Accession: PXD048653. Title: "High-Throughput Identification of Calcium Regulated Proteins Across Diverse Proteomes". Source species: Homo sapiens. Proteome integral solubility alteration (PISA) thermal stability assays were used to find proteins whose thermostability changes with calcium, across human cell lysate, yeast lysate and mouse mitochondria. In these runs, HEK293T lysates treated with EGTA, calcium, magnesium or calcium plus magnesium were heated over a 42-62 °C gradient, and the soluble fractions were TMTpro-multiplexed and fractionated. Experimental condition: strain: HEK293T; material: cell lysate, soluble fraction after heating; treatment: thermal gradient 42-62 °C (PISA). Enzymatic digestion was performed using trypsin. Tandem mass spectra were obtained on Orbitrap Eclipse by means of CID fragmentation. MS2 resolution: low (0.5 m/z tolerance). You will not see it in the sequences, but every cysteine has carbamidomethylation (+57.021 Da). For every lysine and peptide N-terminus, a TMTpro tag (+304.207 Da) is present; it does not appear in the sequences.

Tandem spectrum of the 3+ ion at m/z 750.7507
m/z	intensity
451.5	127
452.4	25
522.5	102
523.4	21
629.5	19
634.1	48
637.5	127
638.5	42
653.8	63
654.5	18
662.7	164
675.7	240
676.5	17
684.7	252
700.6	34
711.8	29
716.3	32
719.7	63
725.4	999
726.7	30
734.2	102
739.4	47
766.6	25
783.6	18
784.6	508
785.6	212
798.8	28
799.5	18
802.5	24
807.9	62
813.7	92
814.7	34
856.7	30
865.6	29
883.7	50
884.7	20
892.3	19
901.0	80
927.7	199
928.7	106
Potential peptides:
1. N[Ammonia-loss]QVALNPQNTVFDAK 0.45
2. NQ[Ammonia-loss]VALNPQNTVFDAK 0.25
These differ only in where the modification sits.
Observed mass: 2249.230 Da
Peak assignments (first sequence): y1 451.5, y2 522.5, y3 637.5, y4 784.6, y5 883.7, y9++ 662.7, y10++ 719.7, b3 629.5, b4 700.6, b5 813.7, b6 927.7, b9++ 634.1, b10++ 684.7, b11++ 734.2, b14++ 901.0, y4-H2O 766.6, b10-H2O++ 675.7, b11-H2O++ 725.4, y1 isotope 452.4, y2 isotope 523.4, y3 isotope 638.5, y4 isotope 785.6, b5 isotope 814.7, y5 isotope 884.7, b6 isotope 928.7